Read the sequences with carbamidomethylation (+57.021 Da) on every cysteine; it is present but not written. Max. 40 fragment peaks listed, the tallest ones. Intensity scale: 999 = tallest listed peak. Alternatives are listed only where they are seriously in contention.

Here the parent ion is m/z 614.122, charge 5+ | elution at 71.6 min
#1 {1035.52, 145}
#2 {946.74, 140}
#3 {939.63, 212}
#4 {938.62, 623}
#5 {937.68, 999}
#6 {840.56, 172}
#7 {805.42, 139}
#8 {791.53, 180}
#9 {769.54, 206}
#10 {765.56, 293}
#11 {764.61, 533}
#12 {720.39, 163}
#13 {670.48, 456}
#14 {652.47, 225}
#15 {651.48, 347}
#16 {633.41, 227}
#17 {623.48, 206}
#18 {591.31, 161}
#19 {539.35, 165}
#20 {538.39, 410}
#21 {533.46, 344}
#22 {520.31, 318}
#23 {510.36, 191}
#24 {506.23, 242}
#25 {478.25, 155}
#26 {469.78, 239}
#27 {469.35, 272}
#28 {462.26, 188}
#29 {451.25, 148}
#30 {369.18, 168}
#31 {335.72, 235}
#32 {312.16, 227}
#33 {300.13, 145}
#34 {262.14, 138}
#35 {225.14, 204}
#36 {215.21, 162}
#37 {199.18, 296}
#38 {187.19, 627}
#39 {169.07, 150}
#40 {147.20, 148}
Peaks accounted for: 147.20 [y1]; 262.14 [y2]; 462.26 [y4]; 533.46 [y5]; 670.48 [y6]; 335.72 [y6 2+]; 769.54 [y7]; 840.56 [y8]; 937.68 [y9]; 469.35 [y9 2+]; 451.25 [b4]; 538.39 [b5]; 651.48 [b6]; 764.61 [b7]; 633.41 [b6-H2O]; 946.74 [b9-H2O]; 623.48 [a6]; 539.35 [b5 M+1]; 765.56 [b7 M+1]; 938.62 [y9 M+1]
Possible peptides:
#1 LLSHSLLVTLACHHPSDFTPAVHASLDK (confident)
PTMs: only the fixed ones
Explained intensity: 59%
Backbone bonds with an ion: 12 of 27
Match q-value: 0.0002
Precursor neutral mass: 3065.574 Da
Residues whose order the peaks leave open: L1-H4, V8-T19, S25-L26

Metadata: Protease: trypsin. How were the ions fragmented? By HCD. Fragment tolerance: 0.5 m/z.